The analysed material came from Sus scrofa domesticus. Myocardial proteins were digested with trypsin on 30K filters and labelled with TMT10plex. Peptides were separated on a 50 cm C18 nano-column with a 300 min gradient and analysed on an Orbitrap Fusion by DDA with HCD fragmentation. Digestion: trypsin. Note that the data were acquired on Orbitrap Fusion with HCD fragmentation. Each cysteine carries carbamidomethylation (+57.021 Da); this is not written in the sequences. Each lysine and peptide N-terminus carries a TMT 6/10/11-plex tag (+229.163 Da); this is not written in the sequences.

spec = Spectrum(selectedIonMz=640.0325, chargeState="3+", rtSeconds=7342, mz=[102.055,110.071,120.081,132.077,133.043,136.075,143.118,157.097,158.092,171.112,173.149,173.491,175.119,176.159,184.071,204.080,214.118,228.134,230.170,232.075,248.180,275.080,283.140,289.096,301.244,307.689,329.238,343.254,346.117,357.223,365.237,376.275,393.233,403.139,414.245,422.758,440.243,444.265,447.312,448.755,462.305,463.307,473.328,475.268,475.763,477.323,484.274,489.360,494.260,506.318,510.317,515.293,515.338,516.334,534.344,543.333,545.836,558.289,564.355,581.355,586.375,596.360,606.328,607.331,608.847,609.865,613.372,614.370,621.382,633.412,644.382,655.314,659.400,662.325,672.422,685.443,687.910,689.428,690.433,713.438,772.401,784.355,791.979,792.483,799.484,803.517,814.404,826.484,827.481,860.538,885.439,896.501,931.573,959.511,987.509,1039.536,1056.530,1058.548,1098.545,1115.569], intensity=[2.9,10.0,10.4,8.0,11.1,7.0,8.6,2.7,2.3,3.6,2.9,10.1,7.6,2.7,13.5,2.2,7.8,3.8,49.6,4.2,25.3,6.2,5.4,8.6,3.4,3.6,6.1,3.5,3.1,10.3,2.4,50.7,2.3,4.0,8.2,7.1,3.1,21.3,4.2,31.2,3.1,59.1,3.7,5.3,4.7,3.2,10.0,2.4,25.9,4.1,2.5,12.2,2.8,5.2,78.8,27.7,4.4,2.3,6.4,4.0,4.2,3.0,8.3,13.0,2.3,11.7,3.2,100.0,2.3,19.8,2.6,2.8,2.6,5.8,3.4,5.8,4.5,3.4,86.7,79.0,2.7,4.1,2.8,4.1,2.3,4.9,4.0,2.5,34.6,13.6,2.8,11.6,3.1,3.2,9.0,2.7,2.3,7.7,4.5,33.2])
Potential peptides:
1) VDVAVNCAGIGVASK - confident
Matched intensity: 67%
Cleavages seen: 14 of 14
Protein: 3-hydroxyacyl-CoA dehydrogenase type-2 (HSD17B10, A0A8D1WB63)
Residues: 117-131
Taxon: Sus scrofa
Observed mass: 1917.076 Da
Stretches of unproven order: none
Peak labels: imm. C(cam) (133.043), internal VA-CO (143.118), internal GV (157.097), internal VA (171.112), internal CA-CO (204.080), internal VN (214.118), internal GIG (228.134), intact tag (230.170), internal CA (232.075), internal NC (275.080), internal CAG (289.096), a1 (301.244), b1 (329.238), internal NCA (346.117), y1 (376.275), internal NCAG (403.139), b2 (444.265), y2 (463.307), a3 (515.338), y3-H2O (516.334), y3 (534.344), b3 (543.333), a4 (586.375), b4-H2O (596.360), b4 (614.370), y4 (633.412), y5-H2O (672.422), a5 (685.443), y5 (690.433), b5 (713.438), a6 (799.484), y6 (803.517), b6 (827.481), y7 (860.538), y8 (931.573), a7 (959.511), b7 (987.509), b8 (1058.548), b9-NH3 (1098.545), b9 (1115.569)